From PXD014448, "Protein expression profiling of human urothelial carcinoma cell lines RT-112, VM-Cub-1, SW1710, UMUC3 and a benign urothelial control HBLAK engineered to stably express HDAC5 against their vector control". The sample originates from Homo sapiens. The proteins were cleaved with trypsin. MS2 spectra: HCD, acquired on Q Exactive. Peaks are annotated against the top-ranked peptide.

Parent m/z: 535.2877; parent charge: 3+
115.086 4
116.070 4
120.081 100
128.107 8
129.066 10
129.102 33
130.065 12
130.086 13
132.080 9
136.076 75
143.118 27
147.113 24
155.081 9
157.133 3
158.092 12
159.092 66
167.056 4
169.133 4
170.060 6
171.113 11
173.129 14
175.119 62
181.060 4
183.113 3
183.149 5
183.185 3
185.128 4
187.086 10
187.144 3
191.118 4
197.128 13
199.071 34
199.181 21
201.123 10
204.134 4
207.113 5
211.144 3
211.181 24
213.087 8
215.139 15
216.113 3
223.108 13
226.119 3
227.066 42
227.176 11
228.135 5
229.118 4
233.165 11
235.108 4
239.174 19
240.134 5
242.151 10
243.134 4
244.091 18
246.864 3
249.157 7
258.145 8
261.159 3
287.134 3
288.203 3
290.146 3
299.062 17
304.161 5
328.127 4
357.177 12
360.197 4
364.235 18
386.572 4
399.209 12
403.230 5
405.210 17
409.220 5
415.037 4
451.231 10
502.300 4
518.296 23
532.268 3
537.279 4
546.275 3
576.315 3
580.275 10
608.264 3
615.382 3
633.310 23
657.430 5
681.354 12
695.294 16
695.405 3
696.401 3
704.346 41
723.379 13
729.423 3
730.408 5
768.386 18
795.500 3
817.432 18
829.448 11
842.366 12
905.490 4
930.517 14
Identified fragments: [(120.081, "imm F"), (136.076, "imm Y"), (158.092, "y1-17"), (175.119, "y1"), (199.181, "a2"), (227.176, "b2"), (287.134, "y2-17"), (304.161, "y2"), (364.235, "b3"), (405.210, "y3"), (518.296, "y4"), (576.315, "b5"), (681.354, "y5"), (723.379, "b6"), (768.386, "y6"), (905.490, "b8-18")]
Candidate: LLHPDFISYLTER (prob. 0.99)
Mods: none; Molecular formula: C75H114N18O21; Explained intensity: 32%; Backbone bonds with an ion: 10 of 12; Protein: Alpha-N-acetylgalactosaminide alpha-2,6-sialyltransferase 2 (ST6GALNAC2, Q9UJ37); Taxon: Homo sapiens; Observed mass: 1602.841 Da